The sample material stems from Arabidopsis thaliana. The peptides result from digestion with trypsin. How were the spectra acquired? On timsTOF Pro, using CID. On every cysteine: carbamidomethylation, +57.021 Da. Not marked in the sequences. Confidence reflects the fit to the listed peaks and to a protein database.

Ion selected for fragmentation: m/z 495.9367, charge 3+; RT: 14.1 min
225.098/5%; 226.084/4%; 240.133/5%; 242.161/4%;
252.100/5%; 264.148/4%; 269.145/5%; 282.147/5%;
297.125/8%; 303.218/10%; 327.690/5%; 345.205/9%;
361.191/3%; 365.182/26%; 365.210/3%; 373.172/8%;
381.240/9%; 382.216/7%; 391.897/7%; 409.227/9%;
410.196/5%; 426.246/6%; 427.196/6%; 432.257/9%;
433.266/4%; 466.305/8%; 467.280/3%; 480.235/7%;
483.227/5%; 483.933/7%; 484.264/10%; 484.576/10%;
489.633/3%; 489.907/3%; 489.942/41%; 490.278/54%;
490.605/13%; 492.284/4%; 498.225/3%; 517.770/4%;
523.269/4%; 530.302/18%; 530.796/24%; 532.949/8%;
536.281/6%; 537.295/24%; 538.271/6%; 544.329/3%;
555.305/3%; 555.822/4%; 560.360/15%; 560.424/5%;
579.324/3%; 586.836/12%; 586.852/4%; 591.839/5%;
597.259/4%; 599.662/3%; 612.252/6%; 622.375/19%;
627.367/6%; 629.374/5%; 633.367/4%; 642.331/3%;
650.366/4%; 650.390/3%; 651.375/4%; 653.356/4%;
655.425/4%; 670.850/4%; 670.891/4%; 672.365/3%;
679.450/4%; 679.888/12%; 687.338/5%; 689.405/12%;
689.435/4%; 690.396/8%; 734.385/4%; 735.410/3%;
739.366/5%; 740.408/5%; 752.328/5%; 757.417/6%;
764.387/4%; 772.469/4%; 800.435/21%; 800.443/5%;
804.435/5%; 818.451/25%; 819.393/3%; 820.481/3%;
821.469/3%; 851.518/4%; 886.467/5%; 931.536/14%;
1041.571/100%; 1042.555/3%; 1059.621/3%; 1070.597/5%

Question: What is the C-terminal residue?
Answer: Arginine [R].

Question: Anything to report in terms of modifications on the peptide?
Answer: No, none.

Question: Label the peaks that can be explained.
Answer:
| m/z | ion |
|---|---|
| 303.218 | y2 |
| 560.360 | y4 |
| 689.405 | y5 |
| 345.205 | y5 2+ |
| 818.451 | y6 |
| 931.536 | y7 |
| 530.302 | y8 2+ |
| 800.435 | y6-H2O |
| 226.084 | b2-NH3 |
| 297.125 | b3-NH3 |
| 409.227 | b4-H2O |
| 538.271 | b5-NH3 |
| 650.366 | b6-H2O |
| 489.942 | p-H2O 3+ |
| 490.278 | p-H2O 3+ isotope |

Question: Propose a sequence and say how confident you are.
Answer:
* QNAIQLEEKEKR (prob. 99%)

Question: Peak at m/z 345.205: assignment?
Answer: The peak at m/z 345.205 belongs to y5 2+, i.e. the last 5 residues (EKEKR), charge 2+.

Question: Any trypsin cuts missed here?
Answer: 2 skipped, after K9 and K11.

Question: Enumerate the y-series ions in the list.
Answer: y2, y4, y5, y6, y7 and y8.

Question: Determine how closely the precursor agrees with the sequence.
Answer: The mass error is -4.3 ppm, as the calculated m/z is 495.9388.